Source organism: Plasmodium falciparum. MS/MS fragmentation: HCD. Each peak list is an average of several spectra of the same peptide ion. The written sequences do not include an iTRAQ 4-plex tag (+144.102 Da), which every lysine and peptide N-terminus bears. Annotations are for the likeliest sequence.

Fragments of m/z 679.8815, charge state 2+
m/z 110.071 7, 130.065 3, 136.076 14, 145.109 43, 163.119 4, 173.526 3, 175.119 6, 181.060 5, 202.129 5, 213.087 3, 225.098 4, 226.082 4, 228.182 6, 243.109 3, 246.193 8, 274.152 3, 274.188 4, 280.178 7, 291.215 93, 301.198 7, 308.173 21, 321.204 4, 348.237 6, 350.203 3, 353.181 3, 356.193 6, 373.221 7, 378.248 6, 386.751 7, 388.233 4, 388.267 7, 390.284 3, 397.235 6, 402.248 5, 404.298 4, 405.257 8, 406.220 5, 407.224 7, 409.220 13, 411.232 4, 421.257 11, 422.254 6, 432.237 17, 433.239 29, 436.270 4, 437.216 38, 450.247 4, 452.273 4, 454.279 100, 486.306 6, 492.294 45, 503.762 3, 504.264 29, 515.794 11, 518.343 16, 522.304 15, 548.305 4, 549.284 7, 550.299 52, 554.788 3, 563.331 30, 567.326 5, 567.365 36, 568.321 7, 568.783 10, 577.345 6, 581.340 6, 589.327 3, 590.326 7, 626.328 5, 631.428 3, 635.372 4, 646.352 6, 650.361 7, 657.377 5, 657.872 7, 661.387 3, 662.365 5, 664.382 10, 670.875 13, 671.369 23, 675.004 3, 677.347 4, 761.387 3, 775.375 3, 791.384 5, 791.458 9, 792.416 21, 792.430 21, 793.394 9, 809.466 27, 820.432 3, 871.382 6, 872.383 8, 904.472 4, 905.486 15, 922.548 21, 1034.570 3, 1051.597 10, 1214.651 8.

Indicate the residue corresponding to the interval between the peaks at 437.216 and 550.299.
The residue mass of leucine or isoleucine (L/I) is 113.084, which matches the gap of 113.083.

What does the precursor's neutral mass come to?
1357.748 Da; that is (m/z − 1.00728) times 2.

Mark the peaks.
291.215 y_1 +K, 454.279 y_2 +Y, 567.365 y_3 +L, 809.466 y_5 +QN, 922.548 y_6 +I, 1051.597 y_7 +E, 308.173 b_1 +Y, 437.216 b_2 +E, 550.299 b_3 +I, 905.486 b_6 +QNL, 274.188 y_1-NH3, 436.270 y_2-H2O, 664.382 y_4-NH3, 1034.570 y_7-NH3, 775.375 b_5-NH3, 280.178 a_1, 409.220 a_2, 522.304 a_3, 670.875 parent-H2O^2, 671.369 parent-NH3^2, 243.109 internal QN, 356.193 internal IQN, 136.076 imm. Y, 145.109 intact tag

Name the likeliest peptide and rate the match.
YEIQNLYK (99%)

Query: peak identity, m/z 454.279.
The identity of the m/z 454.279 peak is y_2: the last 2 residues (YK), charge 1+.

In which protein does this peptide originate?
Apurinic-apyrimidinic endonuclease 1 (APN1, Q8IE02), residues 585 to 592.

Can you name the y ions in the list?
y1, y2, y3, y5, y6 and y7.

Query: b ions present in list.
b1, b2, b3 and b6.